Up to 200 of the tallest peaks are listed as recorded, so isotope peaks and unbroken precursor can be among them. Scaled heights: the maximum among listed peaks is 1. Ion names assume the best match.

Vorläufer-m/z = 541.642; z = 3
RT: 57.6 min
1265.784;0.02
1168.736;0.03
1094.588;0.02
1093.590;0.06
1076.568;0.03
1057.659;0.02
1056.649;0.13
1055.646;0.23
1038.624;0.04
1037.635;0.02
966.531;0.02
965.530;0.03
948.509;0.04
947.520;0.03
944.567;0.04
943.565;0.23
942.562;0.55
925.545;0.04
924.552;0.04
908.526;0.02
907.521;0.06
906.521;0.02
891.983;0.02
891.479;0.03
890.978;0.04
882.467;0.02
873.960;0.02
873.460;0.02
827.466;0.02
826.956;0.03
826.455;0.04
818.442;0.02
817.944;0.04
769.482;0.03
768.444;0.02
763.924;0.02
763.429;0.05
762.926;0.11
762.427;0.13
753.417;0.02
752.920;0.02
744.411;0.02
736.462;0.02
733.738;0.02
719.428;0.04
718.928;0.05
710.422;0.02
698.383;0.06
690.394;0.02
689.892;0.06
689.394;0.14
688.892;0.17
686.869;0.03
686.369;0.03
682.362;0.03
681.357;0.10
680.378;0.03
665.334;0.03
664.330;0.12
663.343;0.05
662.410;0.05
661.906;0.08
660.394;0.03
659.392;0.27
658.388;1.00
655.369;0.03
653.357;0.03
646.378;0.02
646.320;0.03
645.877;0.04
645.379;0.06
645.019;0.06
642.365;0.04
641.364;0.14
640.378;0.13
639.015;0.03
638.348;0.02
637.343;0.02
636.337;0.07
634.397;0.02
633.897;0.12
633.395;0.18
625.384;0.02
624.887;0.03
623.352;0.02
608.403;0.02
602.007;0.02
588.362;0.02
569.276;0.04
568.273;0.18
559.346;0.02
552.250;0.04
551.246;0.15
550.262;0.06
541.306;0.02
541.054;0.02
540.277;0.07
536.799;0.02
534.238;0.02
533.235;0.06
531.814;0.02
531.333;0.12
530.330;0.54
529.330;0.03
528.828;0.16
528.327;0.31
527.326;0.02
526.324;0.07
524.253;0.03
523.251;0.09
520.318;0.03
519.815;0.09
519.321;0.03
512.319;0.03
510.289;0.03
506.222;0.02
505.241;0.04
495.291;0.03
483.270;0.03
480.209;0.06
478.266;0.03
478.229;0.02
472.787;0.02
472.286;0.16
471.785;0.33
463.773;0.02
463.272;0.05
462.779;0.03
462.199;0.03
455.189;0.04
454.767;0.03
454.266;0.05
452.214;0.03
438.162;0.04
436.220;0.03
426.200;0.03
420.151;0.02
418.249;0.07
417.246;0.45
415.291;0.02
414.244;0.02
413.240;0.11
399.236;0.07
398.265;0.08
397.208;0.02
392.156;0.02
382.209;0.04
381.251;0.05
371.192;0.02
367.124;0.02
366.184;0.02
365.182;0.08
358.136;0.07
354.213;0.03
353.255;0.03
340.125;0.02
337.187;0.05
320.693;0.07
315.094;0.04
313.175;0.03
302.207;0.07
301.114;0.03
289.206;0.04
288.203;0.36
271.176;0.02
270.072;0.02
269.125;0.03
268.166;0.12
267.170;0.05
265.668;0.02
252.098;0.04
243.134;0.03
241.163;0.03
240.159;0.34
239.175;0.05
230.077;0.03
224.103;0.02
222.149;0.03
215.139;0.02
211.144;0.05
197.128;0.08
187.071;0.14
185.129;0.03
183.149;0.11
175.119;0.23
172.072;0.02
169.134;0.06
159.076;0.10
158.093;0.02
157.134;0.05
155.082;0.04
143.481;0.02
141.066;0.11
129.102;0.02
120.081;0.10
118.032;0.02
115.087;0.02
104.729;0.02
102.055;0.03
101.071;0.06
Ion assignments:
  101.071 immonium Q
  102.055 immonium E
  159.076 a2
  187.071 b2
  268.166 int GPI
  269.125 int NGP
  301.114 b3
  340.125 b4-18
  358.136 b4
  371.192 int QLE
  382.209 int NGPI
  399.236 y6-17(2+)
  438.162 b5-17
  455.189 b5
  462.779 y7-18(2+)
  463.272 y7-17(2+)
  463.773 y7-17(2+) iso1
  471.785 y7(2+)
  472.286 y7(2+) iso1
  472.787 y7(2+) iso2
  512.319 int LEIR
  519.321 y8-18(2+)
  519.815 y8-17(2+)
  520.318 y8-17(2+) iso1
  528.327 y8(2+)
  528.828 y8(2+) iso1
  529.330 y8(2+) iso2
  540.277 a6
  550.262 b6-18
  551.246 b6-17
  552.250 b6-17 iso1
  568.273 b6
  569.276 b6 iso1
  624.887 y10-17(2+)
  625.384 y10-17(2+) iso1
  633.395 y10(2+)
  633.897 y10(2+) iso1
  634.397 y10(2+) iso2
  638.348 b12-17(2+)
  653.357 a7
  661.906 y11(2+)
  662.410 y11(2+) iso1
  663.343 b7-18
  664.330 b7-17
  665.334 b7-17 iso1
  681.357 b7
  682.362 b7 iso1
  710.422 y12-17(2+)
  718.928 y12(2+)
  719.428 y12(2+) iso1
  924.552 y7-18
  942.562 y7
  943.565 y7 iso1
  944.567 y7 iso2
  1037.635 y8-18
  1038.624 y8-17
  1055.646 y8
  1056.649 y8 iso1
  1057.659 y8 iso2
  1168.736 y9
  1265.784 y10
Shortlist:
1. ADNGPIIKQLEIRK[Formyl]: very weak, 25%
2. ADNGPIIK[Formyl]QLEIRK: very weak, 15%
3. something else: weak, 60%
The site of the modification is ambiguous.
Precursor neutral mass: 1621.904 Da

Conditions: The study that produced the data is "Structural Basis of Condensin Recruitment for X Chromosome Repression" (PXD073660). Organism(s): Caenorhabditis elegans. Experimental condition: treatment: BS3 cross-linking; dose: 0.5 mM BS3; extract: in-gel trypsin digest of cross-linked bands. Digestion enzyme: trypsin. Instrument for these spectra: Orbitrap Ascend.